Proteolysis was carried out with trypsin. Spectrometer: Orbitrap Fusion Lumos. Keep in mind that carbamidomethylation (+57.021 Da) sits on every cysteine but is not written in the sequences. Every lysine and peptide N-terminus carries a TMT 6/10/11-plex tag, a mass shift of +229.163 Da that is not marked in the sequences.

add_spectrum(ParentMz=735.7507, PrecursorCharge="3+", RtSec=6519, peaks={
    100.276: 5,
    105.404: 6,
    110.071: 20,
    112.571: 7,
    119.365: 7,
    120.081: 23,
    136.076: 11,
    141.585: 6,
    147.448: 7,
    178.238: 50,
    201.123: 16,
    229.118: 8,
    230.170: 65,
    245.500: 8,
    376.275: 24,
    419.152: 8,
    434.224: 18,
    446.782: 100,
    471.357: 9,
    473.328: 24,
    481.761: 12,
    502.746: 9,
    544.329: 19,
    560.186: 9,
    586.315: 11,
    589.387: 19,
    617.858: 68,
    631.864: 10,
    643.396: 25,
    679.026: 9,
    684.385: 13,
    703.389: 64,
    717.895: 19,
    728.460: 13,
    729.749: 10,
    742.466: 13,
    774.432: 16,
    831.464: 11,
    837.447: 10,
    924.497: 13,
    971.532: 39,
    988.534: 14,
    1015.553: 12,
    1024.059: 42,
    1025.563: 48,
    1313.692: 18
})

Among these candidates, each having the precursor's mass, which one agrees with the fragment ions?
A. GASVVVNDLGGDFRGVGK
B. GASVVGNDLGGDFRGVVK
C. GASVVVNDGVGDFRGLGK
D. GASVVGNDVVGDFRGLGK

Candidate A.

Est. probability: 99%
Marked peaks:
376.275 y1
589.387 y4
446.782 y6^2
617.858 y10^2
831.464 y14^2
544.329 b4
643.396 b5
742.466 b6
971.532 b8
1313.692 b12
837.447 b15^2
728.460 y5-NH3
729.749 p-H2O^3
201.123 int. DL-CO
229.118 int. DL
120.081 Imm-F
230.170 tag ion